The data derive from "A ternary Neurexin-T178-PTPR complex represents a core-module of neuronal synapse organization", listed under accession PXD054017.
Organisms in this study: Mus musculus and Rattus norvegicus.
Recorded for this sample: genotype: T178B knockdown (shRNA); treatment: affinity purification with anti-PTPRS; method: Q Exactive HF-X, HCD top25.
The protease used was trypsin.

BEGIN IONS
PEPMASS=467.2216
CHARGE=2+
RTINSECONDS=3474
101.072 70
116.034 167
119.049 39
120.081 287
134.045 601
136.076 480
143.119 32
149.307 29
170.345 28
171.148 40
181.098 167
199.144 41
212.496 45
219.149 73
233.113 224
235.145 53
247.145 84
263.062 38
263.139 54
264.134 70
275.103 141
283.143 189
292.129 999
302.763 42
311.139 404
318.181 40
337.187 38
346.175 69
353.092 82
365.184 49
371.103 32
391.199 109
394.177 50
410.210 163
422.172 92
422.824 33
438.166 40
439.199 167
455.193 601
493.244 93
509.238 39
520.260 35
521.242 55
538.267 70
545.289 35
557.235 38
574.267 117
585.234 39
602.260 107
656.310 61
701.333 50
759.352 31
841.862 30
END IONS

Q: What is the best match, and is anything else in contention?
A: YQYFVVD - 95%

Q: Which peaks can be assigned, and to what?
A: {"b2": 292.129, "y1": 134.045, "b3": 455.193, "imm Y": 136.076, "YF internal": 311.139, "imm F": 120.081, "y2": 233.113, "YF-CO internal": 283.143, "y1-H2O": 116.034, "QYF internal": 439.199, "YFV internal": 410.210, "b2-NH3": 275.103, "a4": 574.267, "b4": 602.260, "FV internal": 247.145, "FV-CO internal": 219.149, "imm Q": 101.072, "a2": 264.134, "QYFV internal": 538.267, "b5": 701.333, "VV internal": 199.144, "VV-CO internal": 171.148, "b3-NH3": 438.166, "b4-NH3": 585.234}

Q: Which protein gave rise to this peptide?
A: Receptor-type tyrosine-protein phosphatase S (Ptprs, B0V2N1, Mus musculus), residues 1761 to 1767; the same sequence is also encoded elsewhere (other genes: 11).